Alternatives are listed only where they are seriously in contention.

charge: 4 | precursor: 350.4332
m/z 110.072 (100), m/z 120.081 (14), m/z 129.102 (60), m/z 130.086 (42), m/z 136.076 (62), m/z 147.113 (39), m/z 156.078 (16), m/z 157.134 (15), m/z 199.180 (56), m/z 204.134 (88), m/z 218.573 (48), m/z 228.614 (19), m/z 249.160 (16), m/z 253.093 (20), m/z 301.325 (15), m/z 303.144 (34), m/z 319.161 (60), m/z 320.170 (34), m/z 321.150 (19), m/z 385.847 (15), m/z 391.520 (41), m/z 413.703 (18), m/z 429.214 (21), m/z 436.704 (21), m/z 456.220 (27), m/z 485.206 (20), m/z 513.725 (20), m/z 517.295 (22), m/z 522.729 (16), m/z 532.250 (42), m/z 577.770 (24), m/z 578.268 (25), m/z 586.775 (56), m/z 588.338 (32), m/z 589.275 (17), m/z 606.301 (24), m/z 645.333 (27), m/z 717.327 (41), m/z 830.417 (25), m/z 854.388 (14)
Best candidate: ILYRPDGQHDGK (confidence 99%)
Modifications: none | Matched intensity: 64% | Protein's organism: Mus musculus | Measured neutral mass: 1397.704 Da
Peak labels:
m/z 110.072 (100) = immonium H, m/z 120.081 (14) = none, m/z 129.102 (60) = y_1-H2O, m/z 130.086 (42) = y_1-NH3, m/z 136.076 (62) = immonium Y, m/z 147.113 (39) = y_1, m/z 156.078 (16) = none, m/z 157.134 (15) = none, m/z 199.180 (56) = a_2, m/z 204.134 (88) = y_2, m/z 218.573 (48) = none, m/z 228.614 (19) = y_4²⁺, m/z 249.160 (16) = none, m/z 253.093 (20) = int HD, m/z 301.325 (15) = none, m/z 303.144 (34) = none, m/z 319.161 (60) = y_3, m/z 320.170 (34) = int YR, m/z 321.150 (19) = y_6²⁺, m/z 385.847 (15) = none, m/z 391.520 (41) = y_10³⁺, m/z 413.703 (18) = none, m/z 429.214 (21) = y_11³⁺, m/z 436.704 (21) = none, m/z 456.220 (27) = y_4, m/z 485.206 (20) = none, m/z 513.725 (20) = none, m/z 517.295 (22) = none, m/z 522.729 (16) = none, m/z 532.250 (42) = int YRPD, m/z 577.770 (24) = y_10-H2O²⁺, m/z 578.268 (25) = y_10-H2O²⁺ M+1, m/z 586.775 (56) = y_10²⁺, m/z 588.338 (32) = none, m/z 589.275 (17) = none, m/z 606.301 (24) = none, m/z 645.333 (27) = none, m/z 717.327 (41) = none, m/z 830.417 (25) = none, m/z 854.388 (14) = none

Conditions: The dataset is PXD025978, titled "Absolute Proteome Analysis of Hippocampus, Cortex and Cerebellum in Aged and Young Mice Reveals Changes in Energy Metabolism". The sample under study is from Mus musculus. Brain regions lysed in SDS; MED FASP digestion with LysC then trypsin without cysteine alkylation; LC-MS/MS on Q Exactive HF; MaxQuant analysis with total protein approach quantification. Sample conditions: strain: C57BL/10J; extract: SDS lysate, MED FASP LysC and trypsin digest. The protease here was trypsin. Fragmentation by HCD; spectra measured on Q Exactive HF.